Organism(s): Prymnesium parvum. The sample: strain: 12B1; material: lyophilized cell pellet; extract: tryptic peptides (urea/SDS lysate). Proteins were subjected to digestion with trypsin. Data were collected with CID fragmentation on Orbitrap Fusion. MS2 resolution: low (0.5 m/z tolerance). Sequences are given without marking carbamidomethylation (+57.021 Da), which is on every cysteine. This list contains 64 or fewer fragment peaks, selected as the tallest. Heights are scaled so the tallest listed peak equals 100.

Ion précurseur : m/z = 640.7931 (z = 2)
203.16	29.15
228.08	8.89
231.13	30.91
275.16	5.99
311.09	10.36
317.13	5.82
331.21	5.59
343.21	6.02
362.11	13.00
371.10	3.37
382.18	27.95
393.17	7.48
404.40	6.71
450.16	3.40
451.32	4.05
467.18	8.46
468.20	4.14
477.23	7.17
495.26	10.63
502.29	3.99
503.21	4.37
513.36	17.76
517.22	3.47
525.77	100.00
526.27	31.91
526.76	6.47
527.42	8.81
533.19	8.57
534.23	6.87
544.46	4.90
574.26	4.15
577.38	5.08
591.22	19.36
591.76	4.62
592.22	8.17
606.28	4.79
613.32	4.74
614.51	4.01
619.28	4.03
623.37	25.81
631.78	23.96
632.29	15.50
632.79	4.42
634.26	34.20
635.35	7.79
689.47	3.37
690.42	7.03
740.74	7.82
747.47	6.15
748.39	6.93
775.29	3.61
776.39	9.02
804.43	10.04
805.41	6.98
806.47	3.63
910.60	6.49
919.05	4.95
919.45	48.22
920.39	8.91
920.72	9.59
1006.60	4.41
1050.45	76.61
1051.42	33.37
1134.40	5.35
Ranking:
1. VMMN[Deamidated]GITEEQK | 0.99
Error: -5.6 ppm
Explained intensity: 59%
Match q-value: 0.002
Precursor neutral mass: 1279.572 Da
Residues whose order the peaks leave open: none
Peak identities:
203.16	29.15 a(2)
228.08	8.89 unknown
231.13	30.91 b(2)
275.16	5.99 y(2)
311.09	10.36 unknown
317.13	5.82 unknown
331.21	5.59 unknown
343.21	6.02 unknown
362.11	13.00 b(3)
371.10	3.37 unknown
382.18	27.95 unknown
393.17	7.48 unknown
404.40	6.71 unknown
450.16	3.40 unknown
451.32	4.05 unknown
467.18	8.46 unknown
468.20	4.14 unknown
477.23	7.17 b(4)
495.26	10.63 unknown
502.29	3.99 unknown
503.21	4.37 unknown
513.36	17.76 unknown
517.22	3.47 unknown
525.77	100.00 y(9)^2
526.27	31.91 unknown
526.76	6.47 unknown
527.42	8.81 unknown
533.19	8.57 y(4)
534.23	6.87 b(5)
544.46	4.90 unknown
574.26	4.15 unknown
577.38	5.08 unknown
591.22	19.36 y(10)^2
591.76	4.62 unknown
592.22	8.17 unknown
606.28	4.79 unknown
613.32	4.74 unknown
614.51	4.01 unknown
619.28	4.03 a(6)
623.37	25.81 unknown
631.78	23.96 prec-H2O^2
632.29	15.50 unknown
632.79	4.42 unknown
634.26	34.20 y(5)
635.35	7.79 y(5) 13C
689.47	3.37 unknown
690.42	7.03 unknown
740.74	7.82 unknown
747.47	6.15 y(6)
748.39	6.93 b(7)
775.29	3.61 unknown
776.39	9.02 unknown
804.43	10.04 y(7)
805.41	6.98 unknown
806.47	3.63 unknown
910.60	6.49 unknown
919.05	4.95 unknown
919.45	48.22 y(8)
920.39	8.91 y(8) 13C
920.72	9.59 unknown
1006.60	4.41 unknown
1050.45	76.61 y(9)
1051.42	33.37 y(9) 13C
1134.40	5.35 b(10)